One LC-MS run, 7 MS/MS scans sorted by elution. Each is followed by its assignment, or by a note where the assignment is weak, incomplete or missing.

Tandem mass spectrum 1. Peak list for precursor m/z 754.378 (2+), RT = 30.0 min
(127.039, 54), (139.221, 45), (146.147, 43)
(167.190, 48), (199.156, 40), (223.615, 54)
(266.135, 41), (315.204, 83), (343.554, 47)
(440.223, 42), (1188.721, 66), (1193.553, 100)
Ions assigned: no assignments
Top hit: unassigned
Precursor neutral mass: 1506.741 Da

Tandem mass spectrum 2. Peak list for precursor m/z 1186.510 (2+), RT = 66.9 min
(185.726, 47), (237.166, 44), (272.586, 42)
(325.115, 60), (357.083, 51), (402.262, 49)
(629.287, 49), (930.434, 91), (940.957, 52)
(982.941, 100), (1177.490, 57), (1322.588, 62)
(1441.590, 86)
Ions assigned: 930.434 is y(9), 982.941 is y(19)(2+), 1177.490 is parent-NH3(2+), 1322.588 is y(13), 1441.590 is b(13)
Top hit: YQDWEGGRGGYGDASNSGNPQR via the M+1 peak
Assignment confidence: toss-up, 60%
Other possibilities: nothing close
Precursor neutral mass: 2371.005 Da (M+1 peak)

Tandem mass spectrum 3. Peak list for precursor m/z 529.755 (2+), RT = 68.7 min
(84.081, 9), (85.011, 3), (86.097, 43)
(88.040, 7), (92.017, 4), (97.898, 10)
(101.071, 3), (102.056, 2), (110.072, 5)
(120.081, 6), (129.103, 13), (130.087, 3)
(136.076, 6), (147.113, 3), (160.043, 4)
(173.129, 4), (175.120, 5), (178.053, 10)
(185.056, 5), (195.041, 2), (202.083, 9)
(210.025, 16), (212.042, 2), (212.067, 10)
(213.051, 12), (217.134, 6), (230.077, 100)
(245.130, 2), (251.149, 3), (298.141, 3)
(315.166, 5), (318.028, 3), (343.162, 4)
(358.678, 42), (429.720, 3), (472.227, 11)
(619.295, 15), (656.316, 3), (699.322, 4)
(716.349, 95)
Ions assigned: 86.097 is imm. L/I, 88.040 is a(1), 110.072 is imm. H, 120.081 is imm. F, 175.120 is y(1), 202.083 is a(2), 212.067 is b(2)-H2O, 213.051 is b(2)-NH3, 217.134 is int. PF-CO, 230.077 is b(2), 245.130 is int. PF, 315.166 is a(3), 343.162 is b(3), 358.678 is y(6)(2+), 472.227 is y(4), 619.295 is y(5), 699.322 is y(6)-NH3, 716.349 is y(6)
Top hit: DNIPFSH[Oxidation]GR
Assignment confidence: likely, 70%
Other possibilities: nothing close
Precursor neutral mass: 1057.495 Da

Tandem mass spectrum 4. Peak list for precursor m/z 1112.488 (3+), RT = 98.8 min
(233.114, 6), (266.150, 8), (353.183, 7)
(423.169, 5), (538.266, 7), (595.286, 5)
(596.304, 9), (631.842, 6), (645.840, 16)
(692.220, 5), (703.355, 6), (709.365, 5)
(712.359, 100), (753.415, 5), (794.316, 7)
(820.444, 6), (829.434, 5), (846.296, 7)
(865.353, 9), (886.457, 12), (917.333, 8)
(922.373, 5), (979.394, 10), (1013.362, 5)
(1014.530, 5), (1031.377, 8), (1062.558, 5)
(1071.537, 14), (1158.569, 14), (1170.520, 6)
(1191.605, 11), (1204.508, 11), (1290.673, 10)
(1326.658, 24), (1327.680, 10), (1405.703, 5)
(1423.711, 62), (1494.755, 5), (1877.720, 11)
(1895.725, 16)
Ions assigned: 233.114 is y(2), 266.150 is int. APP, 353.183 is int. PPAS, 423.169 is b(3), 703.355 is y(15)-H2O(2+), 712.359 is y(15)(2+), 794.316 is b(8), 829.434 is y(7), 865.353 is b(9), 886.457 is y(8), 922.373 is b(10), 979.394 is b(11), 1071.537 is y(11), 1158.569 is y(12), 1204.508 is b(14), 1326.658 is y(14), 1405.703 is y(15)-H2O, 1423.711 is y(15), 1494.755 is y(16)
Top hit: MYQGAGGEAGGPGASGM[Oxidation]DDDAPPASGGAGPKIEEVD via the M+1 peak
Assignment confidence: likely, 80%
Other possibilities: MYQGAGGEAGGP[Oxidation]GASGMDDDAPPASGGAGPKIEEVD via the M+1 peak - long shot, 10%
Same sequence; the site is what is uncertain.
Precursor neutral mass: 3334.442 Da (M+1 peak)

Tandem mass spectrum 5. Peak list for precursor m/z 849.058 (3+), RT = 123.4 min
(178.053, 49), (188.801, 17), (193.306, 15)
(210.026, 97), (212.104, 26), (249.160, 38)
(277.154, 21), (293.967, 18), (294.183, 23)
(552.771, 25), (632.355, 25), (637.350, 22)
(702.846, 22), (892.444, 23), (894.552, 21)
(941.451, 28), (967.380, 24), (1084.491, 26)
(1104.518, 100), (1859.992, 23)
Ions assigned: 249.160 is a(2), 277.154 is b(2), 552.771 is y(9)(2+), 632.355 is y(5), 892.444 is y(7), 967.380 is b(8), 1104.518 is y(9)
Top hit: YLQMSDDNPYVIPDMEPTMRK via the M+2 peak
Assignment confidence: likely, 80%
Other possibilities: YLQMSDDN[Deamidated]PYVIPDMEPTMRK via the M+1 peak - long shot, 5%
The extra dalton could be deamidation or an isotope peak.
Precursor neutral mass: 2544.152 Da (M+2 peak)

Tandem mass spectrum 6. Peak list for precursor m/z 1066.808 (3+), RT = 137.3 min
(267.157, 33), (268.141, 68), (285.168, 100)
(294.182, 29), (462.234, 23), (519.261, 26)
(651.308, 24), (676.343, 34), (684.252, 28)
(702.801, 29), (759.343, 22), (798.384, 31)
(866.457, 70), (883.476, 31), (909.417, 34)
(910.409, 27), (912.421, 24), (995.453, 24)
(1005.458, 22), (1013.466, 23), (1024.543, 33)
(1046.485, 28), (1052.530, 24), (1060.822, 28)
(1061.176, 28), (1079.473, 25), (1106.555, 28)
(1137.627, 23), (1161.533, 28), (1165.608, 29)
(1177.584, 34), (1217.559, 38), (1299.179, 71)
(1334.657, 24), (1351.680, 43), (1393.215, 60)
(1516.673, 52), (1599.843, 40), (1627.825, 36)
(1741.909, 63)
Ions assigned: no assignments
Top hit: none found
Precursor neutral mass: 3197.402 Da

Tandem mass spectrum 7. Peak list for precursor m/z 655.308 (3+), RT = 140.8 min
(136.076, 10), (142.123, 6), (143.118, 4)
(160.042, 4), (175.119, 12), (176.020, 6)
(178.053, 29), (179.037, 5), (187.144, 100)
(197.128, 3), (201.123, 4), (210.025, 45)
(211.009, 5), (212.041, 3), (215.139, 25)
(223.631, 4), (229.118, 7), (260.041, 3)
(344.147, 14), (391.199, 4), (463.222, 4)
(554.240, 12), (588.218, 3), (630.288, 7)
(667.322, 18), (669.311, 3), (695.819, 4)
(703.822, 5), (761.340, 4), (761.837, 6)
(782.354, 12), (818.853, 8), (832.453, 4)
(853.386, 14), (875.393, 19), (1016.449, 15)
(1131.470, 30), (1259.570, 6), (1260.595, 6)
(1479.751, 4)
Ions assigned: 136.076 is imm. Y, 175.119 is y(1), 187.144 is a(2), 197.128 is b(2)-H2O, 201.123 is int. ID-CO, 215.139 is b(2), 229.118 is int. ID, 344.147 is int. IDD, 391.199 is int. DFK, 463.222 is int. YADL, 554.240 is y(4), 630.288 is y(10)(2+), 667.322 is y(5), 703.822 is y(11)(2+), 761.340 is y(12)(2+), 761.837 is y(12)(2+) 13C, 782.354 is y(6), 818.853 is y(13)(2+), 853.386 is y(7), 875.393 is y(14)(2+), 1016.449 is y(8), 1131.470 is y(9), 1259.570 is y(10)
Top hit: TIIDDFKDYADLCFER
Assignment confidence: near certain, 99%
Other possibilities: nothing close
Calculated mass: 1962.9033 Da; Cleavages seen: 12 of 15; Precursor neutral mass: 1962.902 Da

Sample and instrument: Taxon: Arabidopsis thaliana. Proteolysis: trypsin. Recorded on Q Exactive.